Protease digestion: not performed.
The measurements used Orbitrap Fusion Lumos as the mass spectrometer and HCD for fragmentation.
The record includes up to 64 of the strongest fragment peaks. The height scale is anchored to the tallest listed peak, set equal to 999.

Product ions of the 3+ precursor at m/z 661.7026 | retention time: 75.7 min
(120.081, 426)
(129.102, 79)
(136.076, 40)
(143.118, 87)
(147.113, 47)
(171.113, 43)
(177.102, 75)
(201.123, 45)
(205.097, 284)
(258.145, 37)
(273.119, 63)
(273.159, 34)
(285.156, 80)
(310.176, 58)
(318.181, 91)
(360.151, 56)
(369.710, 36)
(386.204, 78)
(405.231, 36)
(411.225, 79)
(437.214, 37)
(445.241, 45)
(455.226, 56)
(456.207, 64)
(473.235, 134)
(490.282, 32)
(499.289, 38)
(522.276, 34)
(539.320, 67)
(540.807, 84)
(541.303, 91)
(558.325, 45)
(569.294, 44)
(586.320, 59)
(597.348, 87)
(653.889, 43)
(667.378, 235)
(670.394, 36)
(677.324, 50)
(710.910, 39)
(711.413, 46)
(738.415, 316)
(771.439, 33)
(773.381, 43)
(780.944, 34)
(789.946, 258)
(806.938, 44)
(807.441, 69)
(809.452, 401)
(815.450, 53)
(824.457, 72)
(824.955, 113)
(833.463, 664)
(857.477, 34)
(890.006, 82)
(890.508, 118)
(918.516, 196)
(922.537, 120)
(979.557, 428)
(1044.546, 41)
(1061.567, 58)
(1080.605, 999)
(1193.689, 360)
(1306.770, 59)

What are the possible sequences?
FGISTGNLITGLAAGAKTYK
Probability correct: 99%

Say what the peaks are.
{"147.11": "y1 +K", "310.18": "y2 +Y", "411.23": "y3 +T", "539.32": "y4 +K", "667.38": "y6 +GA", "738.42": "y7 +A", "369.71": "y7++", "809.45": "y8 +A", "405.23": "y8++", "922.54": "y9 +L", "979.56": "y10 +G", "490.28": "y10++", "1080.61": "y11 +T", "540.81": "y11++", "1193.69": "y12 +I", "597.35": "y12++", "1306.77": "y13 +L", "653.89": "y13++", "710.91": "y14++ +N", "789.95": "y16++ +TG", "833.46": "y17++ +S", "890.01": "y18++ +I", "918.52": "y19++ +G", "205.10": "b2 +FG", "318.18": "b3 +I", "677.32": "b7", "1061.57": "b11", "129.10": "y1-H2O", "780.94": "y16-H2O++", "824.46": "y17-H2O++", "824.96": "y17-NH3++", "773.38": "b8-NH3", "1044.55": "b11-NH3", "177.10": "a2", "143.12": "internal GI-CO", "171.11": "internal GI", "201.12": "internal IS", "258.15": "internal GIS", "273.12": "internal TGN", "285.16": "internal GNL", "360.15": "internal STGN", "386.20": "internal TGNL", "120.08": "Imm-F", "136.08": "Imm-Y", "711.41": "y14++ isotope", "890.51": "y18++ isotope"}

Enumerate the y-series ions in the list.
y1, y2, y3, y4, y6, y7, y8, y9, y10, y11, y12, y13, y14, y16, y17, y18 and y19.

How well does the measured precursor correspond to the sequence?
Taking 661.7018 as the calculated m/z, the error equals +1.2 ppm.

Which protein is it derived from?
Carbamoyl-phosphate synthase [ammonia], mitochondrial (CPS1, P31327), residues 291 to 310.